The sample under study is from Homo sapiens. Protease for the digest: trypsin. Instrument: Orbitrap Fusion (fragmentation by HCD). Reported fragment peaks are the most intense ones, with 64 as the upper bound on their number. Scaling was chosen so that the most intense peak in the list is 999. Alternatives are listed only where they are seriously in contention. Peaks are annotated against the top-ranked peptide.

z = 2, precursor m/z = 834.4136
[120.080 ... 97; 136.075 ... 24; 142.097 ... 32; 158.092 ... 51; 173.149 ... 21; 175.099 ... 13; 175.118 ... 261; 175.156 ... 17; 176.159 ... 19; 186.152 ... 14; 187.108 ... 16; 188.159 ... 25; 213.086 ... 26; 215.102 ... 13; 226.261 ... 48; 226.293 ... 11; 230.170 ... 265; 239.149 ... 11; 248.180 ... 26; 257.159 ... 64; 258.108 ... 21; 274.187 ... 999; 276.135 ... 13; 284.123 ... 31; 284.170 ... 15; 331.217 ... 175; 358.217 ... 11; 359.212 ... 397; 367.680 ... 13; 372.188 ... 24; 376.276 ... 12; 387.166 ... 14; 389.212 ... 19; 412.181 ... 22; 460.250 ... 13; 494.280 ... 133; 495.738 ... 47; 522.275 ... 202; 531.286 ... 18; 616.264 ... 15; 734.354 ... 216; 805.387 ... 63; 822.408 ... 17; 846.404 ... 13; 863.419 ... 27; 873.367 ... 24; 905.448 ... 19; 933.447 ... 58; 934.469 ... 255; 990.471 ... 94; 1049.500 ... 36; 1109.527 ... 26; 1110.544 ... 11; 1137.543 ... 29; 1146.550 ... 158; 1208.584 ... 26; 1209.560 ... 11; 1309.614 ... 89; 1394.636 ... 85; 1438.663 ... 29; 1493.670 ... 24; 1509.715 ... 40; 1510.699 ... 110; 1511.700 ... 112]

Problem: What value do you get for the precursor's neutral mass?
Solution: By the relation M = (m/z − 1.00728) × 2, M is 1666.813 Da.

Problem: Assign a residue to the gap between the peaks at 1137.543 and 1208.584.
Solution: A difference of 71.041 is observed; it matches alanine (A), residue mass 71.037.

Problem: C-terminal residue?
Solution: Residue: arginine (R).

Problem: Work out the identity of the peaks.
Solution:
* 175.118 = y1
* 274.187 = y2
* 389.212 = y3
* 460.250 = y4
* 531.286 = y5
* 934.469 = y9
* 1049.500 = y10
* 1146.550 = y11
* 1309.614 = y12
* 359.212 = b1
* 522.275 = b2
* 734.354 = b4
* 805.387 = b5
* 933.447 = b6
* 990.471 = b7
* 1137.543 = b8
* 1208.584 = b9
* 1394.636 = b11
* 158.092 = y1-NH3
* 257.159 = y2-NH3
* 372.188 = y3-NH3
* 846.404 = y8-NH3
* 331.217 = a1
* 494.280 = a2
* 905.448 = a6
* 187.108 = internal DV-CO
* 213.086 = internal PD
* 215.102 = internal DV
* 258.108 = internal AAD
* 276.135 = internal GFA
* 284.123 = internal PDA
* 412.181 = internal PDAQ
* 120.080 = Imm-F
* 136.075 = Imm-Y
* 230.170 = whole tag

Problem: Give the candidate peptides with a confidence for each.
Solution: [+229.1629]-EYPDAQGFAADVR
How sure: near certain
Other contenders: nothing close

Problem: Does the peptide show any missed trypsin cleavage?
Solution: It has none.

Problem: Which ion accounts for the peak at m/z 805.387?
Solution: What appears at m/z 805.387 is b5, namely the first 5 residues (EYPDA), charge 1+.

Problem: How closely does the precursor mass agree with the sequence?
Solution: Error in ppm: -1.6 (calculated m/z 834.4150).